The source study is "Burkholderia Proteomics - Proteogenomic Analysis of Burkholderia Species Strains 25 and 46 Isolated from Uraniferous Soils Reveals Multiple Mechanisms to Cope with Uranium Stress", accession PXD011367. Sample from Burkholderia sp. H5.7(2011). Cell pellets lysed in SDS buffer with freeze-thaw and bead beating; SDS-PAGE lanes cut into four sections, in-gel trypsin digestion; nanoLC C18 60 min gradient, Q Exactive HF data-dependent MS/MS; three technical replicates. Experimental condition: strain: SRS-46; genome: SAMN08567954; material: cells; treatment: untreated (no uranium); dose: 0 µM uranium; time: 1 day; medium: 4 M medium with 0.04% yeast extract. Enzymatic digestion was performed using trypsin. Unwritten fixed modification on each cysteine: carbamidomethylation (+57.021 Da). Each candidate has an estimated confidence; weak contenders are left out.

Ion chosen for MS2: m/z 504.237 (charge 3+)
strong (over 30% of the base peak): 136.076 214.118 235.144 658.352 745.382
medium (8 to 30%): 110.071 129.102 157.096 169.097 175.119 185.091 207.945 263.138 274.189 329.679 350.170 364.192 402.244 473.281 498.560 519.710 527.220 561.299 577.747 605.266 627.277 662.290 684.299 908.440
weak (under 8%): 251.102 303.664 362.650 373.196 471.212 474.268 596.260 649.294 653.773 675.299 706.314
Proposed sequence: VNVTGGGETGQAGAVR with a calcium ion in place of two protons (+37.947 Da) (unlocalised), 0.40
Measured neutral mass: 1509.689 Da
Peak annotations:
y1	175.12
b2	214.12
y2	274.19
y7^2	329.68
y4	402.24
y15^3	471.21
y5	473.28
precursor-17^3	498.56
y14^2	649.29
y7	658.35
y15^2	706.31